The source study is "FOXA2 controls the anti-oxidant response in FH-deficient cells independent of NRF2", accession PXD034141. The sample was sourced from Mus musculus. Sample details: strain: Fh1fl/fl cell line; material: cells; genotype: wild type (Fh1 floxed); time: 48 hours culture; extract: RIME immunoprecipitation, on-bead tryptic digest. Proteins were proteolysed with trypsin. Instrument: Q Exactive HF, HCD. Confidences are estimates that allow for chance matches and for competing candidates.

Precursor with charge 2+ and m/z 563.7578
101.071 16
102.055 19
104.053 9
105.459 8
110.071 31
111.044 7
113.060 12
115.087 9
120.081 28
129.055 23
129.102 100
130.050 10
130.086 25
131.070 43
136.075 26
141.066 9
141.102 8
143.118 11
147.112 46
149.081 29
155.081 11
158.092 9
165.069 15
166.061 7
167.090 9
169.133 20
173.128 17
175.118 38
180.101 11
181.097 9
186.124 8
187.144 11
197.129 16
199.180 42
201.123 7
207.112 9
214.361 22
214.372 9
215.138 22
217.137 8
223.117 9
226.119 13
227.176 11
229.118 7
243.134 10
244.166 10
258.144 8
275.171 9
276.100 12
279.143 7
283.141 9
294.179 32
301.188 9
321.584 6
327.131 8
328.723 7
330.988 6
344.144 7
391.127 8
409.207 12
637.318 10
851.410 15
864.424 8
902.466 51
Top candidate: M[Oxidation]QDVVEDFK
How sure: confident
PTMs: oxidation on M1; Chemical formula: C48H75N11O18S; Calculated monoisotopic mass: 1125.5012 Da; Error: -0.2 ppm; Intensity explained: 32%; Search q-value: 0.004; Measured neutral mass: 1125.501 Da; Peptide ends: one end was not made by the enzyme; Order taken from the database: M1-Q2, V5-E6
Peak assignments: 147.112 = y1+, 294.179 = y2+, 409.207 = y3+, 637.318 = y5+, 851.410 = y7+, 276.100 = b2+, 391.127 = b3+, 129.102 = y1-H2O+, 130.086 = y1-NH3+, 327.131 = b3-CH4SO+, 101.071 = immonium Q, 102.055 = immonium E, 104.053 = immonium M, 120.081 = immonium F